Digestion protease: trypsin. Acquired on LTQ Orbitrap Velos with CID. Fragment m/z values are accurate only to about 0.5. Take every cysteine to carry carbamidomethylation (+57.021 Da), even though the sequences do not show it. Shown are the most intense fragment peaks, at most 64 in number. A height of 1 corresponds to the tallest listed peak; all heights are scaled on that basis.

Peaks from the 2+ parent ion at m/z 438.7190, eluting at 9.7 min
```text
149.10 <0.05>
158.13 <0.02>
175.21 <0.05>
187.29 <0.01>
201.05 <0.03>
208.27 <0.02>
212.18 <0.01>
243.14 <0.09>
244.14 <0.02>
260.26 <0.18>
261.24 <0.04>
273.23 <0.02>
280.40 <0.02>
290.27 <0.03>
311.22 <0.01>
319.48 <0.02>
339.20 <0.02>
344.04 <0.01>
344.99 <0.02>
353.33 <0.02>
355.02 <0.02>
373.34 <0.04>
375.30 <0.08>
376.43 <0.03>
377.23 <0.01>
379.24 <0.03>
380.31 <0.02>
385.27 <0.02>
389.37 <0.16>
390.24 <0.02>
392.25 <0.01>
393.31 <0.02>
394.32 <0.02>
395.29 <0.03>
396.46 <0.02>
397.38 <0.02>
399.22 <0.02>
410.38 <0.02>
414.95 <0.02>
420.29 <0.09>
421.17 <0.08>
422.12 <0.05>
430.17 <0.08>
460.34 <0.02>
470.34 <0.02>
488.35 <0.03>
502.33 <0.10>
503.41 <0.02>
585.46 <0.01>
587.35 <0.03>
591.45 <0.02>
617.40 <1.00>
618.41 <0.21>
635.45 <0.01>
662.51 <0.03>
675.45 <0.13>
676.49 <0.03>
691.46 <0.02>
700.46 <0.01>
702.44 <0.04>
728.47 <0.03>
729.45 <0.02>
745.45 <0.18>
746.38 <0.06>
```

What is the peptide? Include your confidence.
MQDIVDR
Probability: 0.99
Could also be: nothing close

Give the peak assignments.
- y1+, 175.21
- b2-NH3+, 243.14
- b2+, 260.26
- y2+, 290.27
- y6++, 373.34
- b3+, 375.30
- y3+, 389.37
- y3+ isotope, 390.24
- a4+, 460.34
- b4+, 488.35
- y4+, 502.33
- y4+ isotope, 503.41
- b5+, 587.35
- y5+, 617.40
- y5+ isotope, 618.41
- b6+, 702.44
- y6-NH3+, 728.47
- y6-NH3+ isotope, 729.45
- y6+, 745.45
- y6+ isotope, 746.38

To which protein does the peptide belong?
Eukaryotic translation initiation factor 4 gamma 3-like (A0A8R2M8Z1), residues 1259 to 1265; the same sequence is also encoded elsewhere (other genes: 1).

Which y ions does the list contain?
y1, y2, y3, y4, y5 and y6.

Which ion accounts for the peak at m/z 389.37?
The peak at m/z 389.37 is y3+: the last 3 residues (VDR), charge 1+.

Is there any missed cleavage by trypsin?
Zero missed sites.